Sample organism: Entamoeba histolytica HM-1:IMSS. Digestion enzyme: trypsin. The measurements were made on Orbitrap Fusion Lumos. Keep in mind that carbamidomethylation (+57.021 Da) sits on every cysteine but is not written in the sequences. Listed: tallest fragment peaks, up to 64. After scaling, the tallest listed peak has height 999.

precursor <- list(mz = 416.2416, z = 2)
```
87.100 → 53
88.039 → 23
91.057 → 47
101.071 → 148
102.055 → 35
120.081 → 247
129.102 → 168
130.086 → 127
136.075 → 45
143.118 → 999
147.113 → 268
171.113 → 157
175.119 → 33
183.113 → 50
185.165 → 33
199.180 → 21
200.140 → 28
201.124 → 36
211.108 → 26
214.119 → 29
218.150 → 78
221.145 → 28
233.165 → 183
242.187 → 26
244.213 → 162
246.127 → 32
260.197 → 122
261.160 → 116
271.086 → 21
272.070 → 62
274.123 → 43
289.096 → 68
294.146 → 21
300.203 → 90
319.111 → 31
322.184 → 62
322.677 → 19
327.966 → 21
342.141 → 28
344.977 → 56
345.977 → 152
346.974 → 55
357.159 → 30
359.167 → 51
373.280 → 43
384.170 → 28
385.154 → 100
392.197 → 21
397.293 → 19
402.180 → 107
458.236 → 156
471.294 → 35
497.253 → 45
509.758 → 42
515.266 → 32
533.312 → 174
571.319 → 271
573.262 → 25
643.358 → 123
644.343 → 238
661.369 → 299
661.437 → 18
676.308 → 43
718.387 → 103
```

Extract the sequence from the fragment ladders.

The precursor has m/z 416.2416 and charge 2+, which gives a neutral mass of 830.469 Da.

y series, read from the C-terminus, beginning at water plus a proton (19.018):
y1 147.113: +128.095 = K
y2 260.197: +113.084 = L/I
y3 373.280: +113.083 = L/I
y4 533.312: +160.032 = C(+57.02)
y5 661.369: +128.057 = Q
Going from the last y ion to the whole peptide (MH+): 170.11 = perhaps A + V, or G + L/I (order unknown)

Combined: [gap 170.11]QCLLK. These steps give only the mass of each gap. L is written for L/I.

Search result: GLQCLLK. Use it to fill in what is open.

Gap 170.11 -> GL (170.106)
Its calculated mass is 830.468 Da, and the precursor gives 830.469.

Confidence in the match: confident
Labelled peaks: 101.071 is immonium Q, 129.102 is y_1-H2O+, 130.086 is y_1-NH3+, 143.118 is a_2+, 147.113 is y_1+, 171.113 is b_2+, 242.187 is y_2-H2O+, 246.127 is CL-CO internal, 260.197 is y_2+, 274.123 is CL internal, 289.096 is QC internal, 322.677 is y_5-NH3++, 373.280 is y_3+, 402.180 is LQC internal, 515.266 is LQCL internal, 533.312 is y_4+, 644.343 is y_5-NH3+, 661.369 is y_5+